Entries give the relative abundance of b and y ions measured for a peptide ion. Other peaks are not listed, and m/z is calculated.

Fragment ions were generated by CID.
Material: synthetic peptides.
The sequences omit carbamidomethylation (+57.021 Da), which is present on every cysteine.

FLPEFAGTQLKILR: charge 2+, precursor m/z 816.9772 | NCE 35
288.203 (1)(y2) 401.287 (4)(y3) 529.382 (4)(y4)
573.853 (12)(y10 2+) 634.324 (1)(b5) 638.375 (1)(y11 2+)
642.466 (4)(y5) 686.901 (100)(y12 2+) 705.361 (4)(b6)
743.443 (5)(y13 2+) 770.525 (4)(y6) 871.572 (4)(y7)
928.594 (17)(y8) 991.488 (4)(b9) 999.631 (11)(y9)
1104.572 (1)(b10) 1146.699 (7)(y10) 1275.742 (2)(y11)
1345.751 (2)(b12) 1372.795 (8)(y12) 1458.836 (2)(b13)

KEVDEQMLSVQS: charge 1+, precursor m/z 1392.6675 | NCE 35
472.240 (11)(b4) 601.283 (17)(b5) 729.341 (22)(b6)
860.382 (33)(b7) 921.435 (11)(y8) 973.466 (94)(b8)
1060.498 (44)(b9) 1159.566 (100)(b10) 1287.625 (28)(b11)

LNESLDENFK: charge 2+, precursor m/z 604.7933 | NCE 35
228.134 (29)(b2) 294.181 (7)(y2) 357.177 (24)(b3)
408.224 (13)(y3) 426.709 (5)(y7 2+) 444.209 (11)(b4)
491.230 (3)(y8 2+) 537.267 (25)(y4) 548.251 (17)(y9 2+)
557.293 (15)(b5) 652.294 (84)(y5) 672.320 (11)(b6)
765.378 (62)(y6) 801.362 (4)(b7) 852.410 (99)(y7)
915.405 (3)(b8) 981.452 (100)(y8) 1062.474 (5)(b9)
1095.495 (12)(y9)